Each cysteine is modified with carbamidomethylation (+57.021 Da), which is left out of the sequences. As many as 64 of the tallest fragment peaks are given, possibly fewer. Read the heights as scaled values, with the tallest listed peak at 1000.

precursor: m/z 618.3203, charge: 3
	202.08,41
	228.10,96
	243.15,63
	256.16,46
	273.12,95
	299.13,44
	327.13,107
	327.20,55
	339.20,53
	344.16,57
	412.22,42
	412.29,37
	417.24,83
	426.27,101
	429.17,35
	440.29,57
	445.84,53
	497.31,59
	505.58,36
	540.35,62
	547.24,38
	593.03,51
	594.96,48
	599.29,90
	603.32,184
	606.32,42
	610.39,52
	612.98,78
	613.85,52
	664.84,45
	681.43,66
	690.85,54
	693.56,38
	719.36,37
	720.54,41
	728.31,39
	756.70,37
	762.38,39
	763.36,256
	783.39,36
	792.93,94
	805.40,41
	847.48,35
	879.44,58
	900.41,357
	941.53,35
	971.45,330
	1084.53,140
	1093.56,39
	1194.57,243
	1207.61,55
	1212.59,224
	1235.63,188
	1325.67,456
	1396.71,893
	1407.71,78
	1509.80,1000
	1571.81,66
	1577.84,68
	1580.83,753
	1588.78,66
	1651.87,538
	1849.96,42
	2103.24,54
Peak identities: 202.08: b2, 256.16: int. AAL, 273.12: b3, 327.13: b4-NH3, 327.20: int. AALA, 344.16: b4, 417.24: y3, 426.27: int. LALQ, 603.32: y4, 763.36: y5, 900.41: y6, 971.45: y7, 1084.53: y8, 1194.57: y9-H2O, 1212.59: y9, 1325.67: y10, 1396.71: y11, 1509.80: y12, 1580.83: y13, 1651.87: y14
Peptide call: SNAALALQLAHCWLER - 0.99
Chemical formula: C81H129N25O23S; Theoretical neutral mass: 1851.9414 Da; Precursor error: -1.2 ppm; Intensity explained: 71%; Backbone bonds with an ion: 12 of 15; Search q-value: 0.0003; Protein: Folylpolyglutamate synthase, mitochondrial (Fpgs, P48760); Position in protein: 304-319; Species: Mus musculus; Precursor neutral mass: 1851.939 Da; Residues whose order the peaks leave open: S1-N2, L14-R16

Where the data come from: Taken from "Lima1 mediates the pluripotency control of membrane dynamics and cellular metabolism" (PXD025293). Taxonomy: Mus musculus. Recorded for this sample: treatment: proximity-dependent biotinylation of Lima1 interactors; extract: anti-biotin antibody enrichment of biotinylated peptides. The proteins had been digested by trypsin. Spectra were acquired on timsTOF Pro. Peaks come from MaxQuant's processed lists, in which most multiply charged fragments are given as 1+.